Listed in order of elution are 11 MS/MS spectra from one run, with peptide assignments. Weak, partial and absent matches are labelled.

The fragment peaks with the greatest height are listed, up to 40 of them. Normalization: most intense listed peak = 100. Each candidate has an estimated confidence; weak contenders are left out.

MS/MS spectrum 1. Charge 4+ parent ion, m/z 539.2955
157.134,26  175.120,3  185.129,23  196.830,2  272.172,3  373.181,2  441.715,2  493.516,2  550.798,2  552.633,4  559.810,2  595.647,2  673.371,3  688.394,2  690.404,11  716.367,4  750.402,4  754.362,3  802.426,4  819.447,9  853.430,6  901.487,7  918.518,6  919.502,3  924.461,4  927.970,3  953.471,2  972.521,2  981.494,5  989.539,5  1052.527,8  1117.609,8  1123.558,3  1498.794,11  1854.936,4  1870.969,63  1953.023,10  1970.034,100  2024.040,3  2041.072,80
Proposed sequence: LAVSERPFHQAVEYVRPR - secure
Formula: C97H152N30O26
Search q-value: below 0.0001
Species: Sordaria macrospora
Specificity: one end was not made by the enzyme
Ion assignments:
157.134,26[a2]  175.120,3[y1]  185.129,23[b2]  196.830,2[n/a]  272.172,3[y2]  373.181,2[int. SER]  441.715,2[n/a]  493.516,2[n/a]  550.798,2[y9-NH3++]  552.633,4[n/a]  559.810,2[n/a]  595.647,2[n/a]  673.371,3[y5-NH3]  688.394,2[n/a]  690.404,11[y5]  716.367,4[n/a]  750.402,4[n/a]  754.362,3[n/a]  802.426,4[y6-NH3]  819.447,9[y6]  853.430,6[n/a]  901.487,7[y7-NH3]  918.518,6[y7]  919.502,3[n/a]  924.461,4[n/a]  927.970,3[n/a]  953.471,2[n/a]  972.521,2[y8-NH3]  981.494,5[n/a]  989.539,5[n/a]  1052.527,8[n/a]  1117.609,8[y9]  1123.558,3[n/a]  1498.794,11[y12]  1854.936,4[n/a]  1870.969,63[y15]  1953.023,10[y16-NH3]  1970.034,100[y16]  2024.040,3[y17-NH3]  2041.072,80[y17]

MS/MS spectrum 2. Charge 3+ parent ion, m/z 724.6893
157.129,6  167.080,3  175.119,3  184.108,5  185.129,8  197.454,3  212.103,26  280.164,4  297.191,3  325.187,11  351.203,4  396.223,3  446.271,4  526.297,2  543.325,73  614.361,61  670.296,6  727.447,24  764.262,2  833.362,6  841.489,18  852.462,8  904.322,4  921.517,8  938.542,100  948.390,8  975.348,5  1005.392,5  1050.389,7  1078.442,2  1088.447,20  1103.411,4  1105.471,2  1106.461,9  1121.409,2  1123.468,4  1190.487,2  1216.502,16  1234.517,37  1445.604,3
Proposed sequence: IATSC(cam)HYN(deam)GTQPNIAPTGLR - secure
Formula: C92H146N28O31S
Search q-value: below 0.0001
Species: Sordaria macrospora
Ion assignments:
157.129,6[n/a]  167.080,3[n/a]  175.119,3[y1]  184.108,5[int. PN-CO]  185.129,8[b2]  197.454,3[n/a]  212.103,26[int. PN]  280.164,4[n/a]  297.191,3[n/a]  325.187,11[int. PNI]  351.203,4[n/a]  396.223,3[int. PNIA]  446.271,4[y4]  526.297,2[y5-NH3]  543.325,73[y5]  614.361,61[y6]  670.296,6[b6]  727.447,24[y7]  764.262,2[n/a]  833.362,6[b7]  841.489,18[y8]  852.462,8[n/a]  904.322,4[n/a]  921.517,8[y9-NH3]  938.542,100[y9]  948.390,8[b8]  975.348,5[n/a]  1005.392,5[n/a]  1050.389,7[n/a]  1078.442,2[n/a]  1088.447,20[b10-H2O]  1103.411,4[n/a]  1105.471,2[n/a]  1106.461,9[b10]  1121.409,2[n/a]  1123.468,4[n/a]  1190.487,2[n/a]  1216.502,16[b11-H2O]  1234.517,37[b11]  1445.604,3[b13]

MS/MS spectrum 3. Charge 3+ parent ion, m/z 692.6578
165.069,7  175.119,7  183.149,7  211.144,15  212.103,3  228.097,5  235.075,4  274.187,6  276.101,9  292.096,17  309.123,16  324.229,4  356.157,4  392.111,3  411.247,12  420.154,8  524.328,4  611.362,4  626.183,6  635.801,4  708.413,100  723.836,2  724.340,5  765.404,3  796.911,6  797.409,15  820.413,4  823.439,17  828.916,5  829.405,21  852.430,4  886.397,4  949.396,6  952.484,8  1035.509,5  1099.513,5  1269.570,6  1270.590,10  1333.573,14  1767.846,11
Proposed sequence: SGM(ox)QPLISMM(diox)EDPSLHVR - uncertain; alternatively SGM(ox)QPLISM(diox)MEDPSLHVR - outside chance
Species: Sordaria macrospora
Ion assignments (first sequence):
165.069,7[n/a]  175.119,7[y1]  183.149,7[int. PL-CO]  211.144,15[int. PL]  212.103,3[n/a]  228.097,5[b3-CH4SO]  235.075,4[n/a]  274.187,6[y2]  276.101,9[int. M(ox)Q]  292.096,17[b3]  309.123,16[n/a]  324.229,4[int. PLI]  356.157,4[b4-CH4SO]  392.111,3[n/a]  411.247,12[y3]  420.154,8[b4]  524.328,4[y4]  611.362,4[y5]  626.183,6[n/a]  635.801,4[n/a]  708.413,100[y6]  723.836,2[y12++]  724.340,5[n/a]  765.404,3[n/a]  796.911,6[n/a]  797.409,15[n/a]  820.413,4[n/a]  823.439,17[y7]  828.916,5[y14++]  829.405,21[n/a]  852.430,4[n/a]  886.397,4[n/a]  949.396,6[n/a]  952.484,8[y8]  1035.509,5[n/a]  1099.513,5[n/a]  1269.570,6[n/a]  1270.590,10[n/a]  1333.573,14[y11]  1767.846,11[y15-NH3]

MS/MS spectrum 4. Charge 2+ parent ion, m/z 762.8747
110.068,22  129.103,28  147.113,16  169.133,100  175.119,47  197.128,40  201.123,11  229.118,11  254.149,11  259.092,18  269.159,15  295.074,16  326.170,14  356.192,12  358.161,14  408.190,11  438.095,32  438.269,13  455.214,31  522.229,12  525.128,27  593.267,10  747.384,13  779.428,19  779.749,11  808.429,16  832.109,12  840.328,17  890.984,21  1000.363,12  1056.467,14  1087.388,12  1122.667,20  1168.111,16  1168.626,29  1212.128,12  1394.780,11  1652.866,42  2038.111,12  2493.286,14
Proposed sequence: ASIEEGHGGAFISHL - favoured
Ion assignments:
110.068,22[n/a]  129.103,28[n/a]  147.113,16[n/a]  169.133,100[n/a]  175.119,47[n/a]  197.128,40[n/a]  201.123,11[n/a]  229.118,11[n/a]  254.149,11[b3-H2O]  259.092,18[n/a]  269.159,15[y2]  295.074,16[n/a]  326.170,14[n/a]  356.192,12[y3]  358.161,14[n/a]  408.190,11[n/a]  438.095,32[n/a]  438.269,13[n/a]  455.214,31[b10++]  522.229,12[n/a]  525.128,27[n/a]  593.267,10[n/a]  747.384,13[n/a]  779.428,19[n/a]  779.749,11[n/a]  808.429,16[n/a]  832.109,12[n/a]  840.328,17[n/a]  890.984,21[n/a]  1000.363,12[n/a]  1056.467,14[b11]  1087.388,12[n/a]  1122.667,20[n/a]  1168.111,16[n/a]  1168.626,29[n/a]  1212.128,12[n/a]  1394.780,11[n/a]  1652.866,42[n/a]  2038.111,12[n/a]  2493.286,14[n/a]

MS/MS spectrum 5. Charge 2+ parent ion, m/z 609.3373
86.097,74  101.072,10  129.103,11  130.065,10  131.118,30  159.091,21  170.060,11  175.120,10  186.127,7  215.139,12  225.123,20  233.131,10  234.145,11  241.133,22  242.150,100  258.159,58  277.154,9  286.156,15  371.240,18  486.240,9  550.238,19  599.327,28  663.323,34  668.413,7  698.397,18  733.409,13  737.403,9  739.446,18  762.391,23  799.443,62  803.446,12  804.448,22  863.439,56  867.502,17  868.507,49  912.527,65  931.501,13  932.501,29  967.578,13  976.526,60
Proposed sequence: WVQATLM(ox)PVR picked at isotope +1 - outside chance
Ion assignments:
86.097,74[immonium L/I]  101.072,10[immonium Q]  129.103,11[n/a]  130.065,10[n/a]  131.118,30[n/a]  159.091,21[immonium W]  170.060,11[n/a]  175.120,10[y1]  186.127,7[n/a]  215.139,12[n/a]  225.123,20[n/a]  233.131,10[n/a]  234.145,11[n/a]  241.133,22[n/a]  242.150,100[n/a]  258.159,58[a2]  277.154,9[n/a]  286.156,15[b2]  371.240,18[y3]  486.240,9[n/a]  550.238,19[n/a]  599.327,28[n/a]  663.323,34[n/a]  668.413,7[y6-CH4SO]  698.397,18[n/a]  733.409,13[n/a]  737.403,9[n/a]  739.446,18[y7-CH4SO]  762.391,23[n/a]  799.443,62[n/a]  803.446,12[y7]  804.448,22[y7 iso1]  863.439,56[n/a]  867.502,17[y8-CH4SO]  868.507,49[y8-CH4SO iso1]  912.527,65[n/a]  931.501,13[y8]  932.501,29[y8 iso1]  967.578,13[n/a]  976.526,60[n/a]

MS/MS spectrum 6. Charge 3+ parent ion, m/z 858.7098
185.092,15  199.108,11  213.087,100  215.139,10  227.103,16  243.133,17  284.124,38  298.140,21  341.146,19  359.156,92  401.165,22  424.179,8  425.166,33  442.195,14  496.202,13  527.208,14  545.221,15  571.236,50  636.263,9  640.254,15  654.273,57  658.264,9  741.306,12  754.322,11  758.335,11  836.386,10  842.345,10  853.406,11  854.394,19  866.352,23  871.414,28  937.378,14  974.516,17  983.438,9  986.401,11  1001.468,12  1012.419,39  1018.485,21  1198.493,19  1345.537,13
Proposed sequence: IEANQDTVFPTSDGSPEAGSPDPDAG - probable
Formula: C107H160N28O46
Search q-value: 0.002
Species: Sordaria macrospora
Specificity: one end was not made by the enzyme
Ion assignments:
185.092,15[int. SP]  199.108,11[int. PT]  213.087,100[int. PD]  215.139,10[a2]  227.103,16[int. PE]  243.133,17[b2]  284.124,38[int. PDA]  298.140,21[int. PEA]  341.146,19[y4-H2O]  359.156,92[y4]  401.165,22[int. PTSD]  424.179,8[n/a]  425.166,33[int. PDPD]  442.195,14[int. PEAGS]  496.202,13[int. PDPDA]  527.208,14[n/a]  545.221,15[int. PTSDGS]  571.236,50[y6]  636.263,9[n/a]  640.254,15[y7-H2O]  654.273,57[b6-NH3]  658.264,9[y7]  741.306,12[n/a]  754.322,11[y23+++]  758.335,11[n/a]  836.386,10[n/a]  842.345,10[n/a]  853.406,11[b8-H2O]  854.394,19[b8-NH3]  866.352,23[n/a]  871.414,28[b8]  937.378,14[n/a]  974.516,17[n/a]  983.438,9[n/a]  986.401,11[n/a]  1001.468,12[n/a]  1012.419,39[y11]  1018.485,21[b9]  1198.493,19[n/a]  1345.537,13[n/a]

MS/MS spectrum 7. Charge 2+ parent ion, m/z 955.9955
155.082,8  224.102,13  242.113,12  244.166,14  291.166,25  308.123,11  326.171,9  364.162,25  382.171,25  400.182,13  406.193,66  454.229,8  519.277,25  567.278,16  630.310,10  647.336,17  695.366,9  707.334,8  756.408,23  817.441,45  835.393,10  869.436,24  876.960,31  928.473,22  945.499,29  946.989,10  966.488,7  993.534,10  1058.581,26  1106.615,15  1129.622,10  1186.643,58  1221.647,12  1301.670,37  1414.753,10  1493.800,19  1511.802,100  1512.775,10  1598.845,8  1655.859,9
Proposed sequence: TGPGSPLDGAIQGLQIN(deam)GSK - secure
Formula: C81H135N23O30
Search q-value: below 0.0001
Species: Sordaria macrospora
Ion assignments:
155.082,8[int. GP]  224.102,13[int. PGS-H2O]  242.113,12[int. PGS]  244.166,14[n/a]  291.166,25[y3]  308.123,11[n/a]  326.171,9[int. PLD]  364.162,25[n/a]  382.171,25[b5-H2O]  400.182,13[b5]  406.193,66[y4]  454.229,8[int. PLDGA]  519.277,25[y5]  567.278,16[int. PGSPLD]  630.310,10[y6-NH3]  647.336,17[y6]  695.366,9[n/a]  707.334,8[b8-H2O]  756.408,23[y15++]  817.441,45[y8]  835.393,10[b10-H2O]  869.436,24[n/a]  876.960,31[y18++]  928.473,22[y9-NH3]  945.499,29[y9]  946.989,10[prec-H2O++]  966.488,7[b11]  993.534,10[n/a]  1058.581,26[y10]  1106.615,15[n/a]  1129.622,10[y11]  1186.643,58[y12]  1221.647,12[n/a]  1301.670,37[y13]  1414.753,10[y14]  1493.800,19[y15-H2O]  1511.802,100[y15]  1512.775,10[n/a]  1598.845,8[y16]  1655.859,9[y17]

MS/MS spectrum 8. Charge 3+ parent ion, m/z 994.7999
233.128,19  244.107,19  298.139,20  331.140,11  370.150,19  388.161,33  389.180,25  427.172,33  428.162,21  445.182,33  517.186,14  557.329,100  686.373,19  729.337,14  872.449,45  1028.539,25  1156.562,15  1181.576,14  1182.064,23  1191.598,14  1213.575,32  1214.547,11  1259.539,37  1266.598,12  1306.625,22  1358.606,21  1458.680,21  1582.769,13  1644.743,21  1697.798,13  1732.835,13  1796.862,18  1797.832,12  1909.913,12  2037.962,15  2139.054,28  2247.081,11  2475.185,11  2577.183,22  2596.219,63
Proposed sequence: NSWGIN(deam)GDTGAIVDM(ox)KDYGVWEPEAIK - probable
Formula: C132H196N32O45S
Species: Sordaria macrospora
Ion assignments:
233.128,19[n/a]  244.107,19[int. WG]  298.139,20[int. PEA]  331.140,11[int. SWG]  370.150,19[b3-H2O]  388.161,33[b3]  389.180,25[n/a]  427.172,33[b4-H2O]  428.162,21[n/a]  445.182,33[b4]  517.186,14[n/a]  557.329,100[y5]  686.373,19[y6]  729.337,14[n/a]  872.449,45[y7]  1028.539,25[y9]  1156.562,15[n/a]  1181.576,14[n/a]  1182.064,23[n/a]  1191.598,14[y10]  1213.575,32[n/a]  1214.547,11[n/a]  1259.539,37[n/a]  1266.598,12[n/a]  1306.625,22[y11]  1358.606,21[n/a]  1458.680,21[n/a]  1582.769,13[n/a]  1644.743,21[n/a]  1697.798,13[n/a]  1732.835,13[n/a]  1796.862,18[n/a]  1797.832,12[n/a]  1909.913,12[n/a]  2037.962,15[n/a]  2139.054,28[n/a]  2247.081,11[n/a]  2475.185,11[n/a]  2577.183,22[n/a]  2596.219,63[n/a]

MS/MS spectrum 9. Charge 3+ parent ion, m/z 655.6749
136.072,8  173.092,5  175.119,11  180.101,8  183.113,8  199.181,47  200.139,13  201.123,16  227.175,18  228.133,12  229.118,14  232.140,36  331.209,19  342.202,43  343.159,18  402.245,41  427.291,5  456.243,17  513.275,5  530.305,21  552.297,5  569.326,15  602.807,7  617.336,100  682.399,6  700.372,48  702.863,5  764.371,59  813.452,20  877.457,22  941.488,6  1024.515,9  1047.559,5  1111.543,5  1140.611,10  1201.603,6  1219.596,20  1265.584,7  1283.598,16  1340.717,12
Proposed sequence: LIDINLN(deam)GSFLM(ox)SQAVGR - probable
Formula: C85H141N23O28S
Species: Sordaria macrospora
Ion assignments:
136.072,8[n/a]  173.092,5[n/a]  175.119,11[y1]  180.101,8[n/a]  183.113,8[n/a]  199.181,47[a2]  200.139,13[int. IN-CO]  201.123,16[int. ID-CO]  227.175,18[b2]  228.133,12[int. IN]  229.118,14[int. ID]  232.140,36[y2]  331.209,19[y3]  342.202,43[b3]  343.159,18[int. DIN]  402.245,41[y4]  427.291,5[n/a]  456.243,17[int. IDIN]  513.275,5[y5-NH3]  530.305,21[y5]  552.297,5[b5-NH3]  569.326,15[b5]  602.807,7[n/a]  617.336,100[y6]  682.399,6[n/a]  700.372,48[y7-CH4SO]  702.863,5[n/a]  764.371,59[y7]  813.452,20[y8-CH4SO]  877.457,22[y8]  941.488,6[b9]  1024.515,9[y9]  1047.559,5[y10-CH4SO]  1111.543,5[y10]  1140.611,10[n/a]  1201.603,6[n/a]  1219.596,20[y12-CH4SO]  1265.584,7[y12-H2O]  1283.598,16[y12]  1340.717,12[n/a]

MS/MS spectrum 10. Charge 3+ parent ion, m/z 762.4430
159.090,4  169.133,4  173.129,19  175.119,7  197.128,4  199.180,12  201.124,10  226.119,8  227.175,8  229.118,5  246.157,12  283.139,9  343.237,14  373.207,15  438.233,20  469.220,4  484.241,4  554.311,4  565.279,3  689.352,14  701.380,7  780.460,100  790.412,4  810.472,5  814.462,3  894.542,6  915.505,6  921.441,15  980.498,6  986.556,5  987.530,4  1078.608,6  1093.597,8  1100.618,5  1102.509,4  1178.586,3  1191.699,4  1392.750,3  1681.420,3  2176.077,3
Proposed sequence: GPQWLGEVLLLNAIPPKDPVK picked at isotope +1 - probable
Formula: C108H174N26O28
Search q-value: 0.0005
Species: Sordaria macrospora
Ion assignments:
159.090,4[immonium W]  169.133,4[int. PV-CO]  173.129,19[n/a]  175.119,7[n/a]  197.128,4[int. PV]  199.180,12[int. LL-CO]  201.124,10[int. EV-CO]  226.119,8[int. PQ]  227.175,8[int. LL]  229.118,5[int. EV]  246.157,12[n/a]  283.139,9[b3]  343.237,14[y3]  373.207,15[n/a]  438.233,20[int. PPKD]  469.220,4[b4]  484.241,4[n/a]  554.311,4[n/a]  565.279,3[b5-NH3]  689.352,14[n/a]  701.380,7[n/a]  780.460,100[y7]  790.412,4[n/a]  810.472,5[n/a]  814.462,3[n/a]  894.542,6[n/a]  915.505,6[n/a]  921.441,15[n/a]  980.498,6[n/a]  986.556,5[n/a]  987.530,4[n/a]  1078.608,6[y10]  1093.597,8[b10]  1100.618,5[n/a]  1102.509,4[n/a]  1178.586,3[n/a]  1191.699,4[y11]  1392.750,3[n/a]  1681.420,3[n/a]  2176.077,3[n/a]

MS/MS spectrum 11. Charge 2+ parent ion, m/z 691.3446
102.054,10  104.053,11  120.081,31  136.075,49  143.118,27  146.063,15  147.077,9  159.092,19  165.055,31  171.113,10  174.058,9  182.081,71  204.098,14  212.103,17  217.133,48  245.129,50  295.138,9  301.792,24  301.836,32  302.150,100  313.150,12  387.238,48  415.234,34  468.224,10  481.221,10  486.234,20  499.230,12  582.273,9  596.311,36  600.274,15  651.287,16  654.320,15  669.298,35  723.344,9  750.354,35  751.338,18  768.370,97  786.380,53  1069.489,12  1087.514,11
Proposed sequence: NPTWTSVPFGIY - secure
Formula: C67H92N14O18
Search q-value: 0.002
Species: Sordaria macrospora
Specificity: one end was not made by the enzyme
Ion assignments:
102.054,10[n/a]  104.053,11[n/a]  120.081,31[immonium F]  136.075,49[immonium Y]  143.118,27[int. GI-CO]  146.063,15[n/a]  147.077,9[n/a]  159.092,19[immonium W]  165.055,31[n/a]  171.113,10[int. GI]  174.058,9[n/a]  182.081,71[y1]  204.098,14[n/a]  212.103,17[b2]  217.133,48[int. PF-CO]  245.129,50[int. PF]  295.138,9[b3-H2O]  301.792,24[n/a]  301.836,32[n/a]  302.150,100[int. PFG]  313.150,12[b3]  387.238,48[n/a]  415.234,34[int. PFGI]  468.224,10[n/a]  481.221,10[b4-H2O]  486.234,20[int. PTWT]  499.230,12[b4]  582.273,9[b5-H2O]  596.311,36[y5]  600.274,15[b5]  651.287,16[n/a]  654.320,15[n/a]  669.298,35[b6-H2O]  723.344,9[n/a]  750.354,35[n/a]  751.338,18[n/a]  768.370,97[b7-H2O]  786.380,53[b7]  1069.489,12[n/a]  1087.514,11[b10]

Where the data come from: The sample material stems from Sordaria macrospora. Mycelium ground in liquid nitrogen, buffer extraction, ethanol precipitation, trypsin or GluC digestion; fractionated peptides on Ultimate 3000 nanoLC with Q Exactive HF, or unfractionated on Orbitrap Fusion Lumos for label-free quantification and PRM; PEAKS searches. Sample details: strain: R19027 (wild type); genotype: wild type; genome: PRJNA391581; material: mycelium; time: 7 days; medium: BMM liquid medium; method: trypsin digestion, pH 8. Protease: trypsin.